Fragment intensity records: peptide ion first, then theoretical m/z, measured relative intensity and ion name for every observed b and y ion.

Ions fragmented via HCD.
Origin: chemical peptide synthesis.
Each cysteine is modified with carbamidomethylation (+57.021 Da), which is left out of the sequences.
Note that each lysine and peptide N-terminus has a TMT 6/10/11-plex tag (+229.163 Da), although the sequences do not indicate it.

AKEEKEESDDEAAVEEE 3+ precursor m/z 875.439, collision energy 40
[148.060, 58] = y1; [277.103, 9] = y2; [301.207, 9] = b1; [329.736, 4] = b2^2; [394.258, 7] = b3^2
[406.146, 4] = y3; [458.779, 5] = b4^2; [637.408, 11] = b5^2; [658.465, 7] = b2; [701.929, 16] = b6^2
[766.450, 20] = b7^2; [787.508, 9] = b3; [809.966, 5] = b8^2; [867.480, 40] = b9^2; [916.550, 7] = b4
[924.993, 100] = b10^2; [989.515, 91] = b11^2; [1025.033, 67] = b12^2; [1060.552, 35] = b13^2; [1110.086, 4] = b14^2

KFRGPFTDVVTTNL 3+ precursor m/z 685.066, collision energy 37
[132.102, 2] = y1; [246.145, 5] = y2; [347.193, 1] = y3; [445.802, 2] = b3^2; [587.428, 1] = b1
[646.898, 2] = b7^2; [704.411, 100] = b8^2; [753.945, 31] = b9^2; [803.479, 14] = b10^2; [854.003, 3] = b11^2
[961.549, 1] = b13^2

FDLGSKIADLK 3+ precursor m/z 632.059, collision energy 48
[376.276, 43] = y1; [377.239, 22] = b1; [489.360, 76] = y2; [492.266, 100] = b2; [553.834, 12] = b6^2
[604.387, 12] = y3; [605.350, 13] = b3; [610.376, 3] = b7^2; [616.903, 2] = y7^2; [645.413, 4] = y8^2
[662.371, 12] = b4; [675.424, 21] = y4; [701.955, 5] = y9^2; [703.408, 18] = b9^2; [749.403, 11] = b5
[759.950, 2] = b10^2; [788.508, 9] = y5

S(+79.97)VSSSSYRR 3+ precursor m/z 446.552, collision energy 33
[166.114, 6] = y2^2; [175.119, 100] = y1; [247.645, 15] = y3^2; [291.161, 19] = y4^2; [331.220, 8] = y2
[334.677, 30] = y5^2; [378.193, 30] = y6^2; [397.169, 23] = b1; [421.709, 45] = y7^2; [471.244, 55] = y8^2
[494.283, 8] = y3; [496.237, 7] = b2; [581.315, 11] = y4; [582.268, 18] = b8^2; [583.269, 9] = b3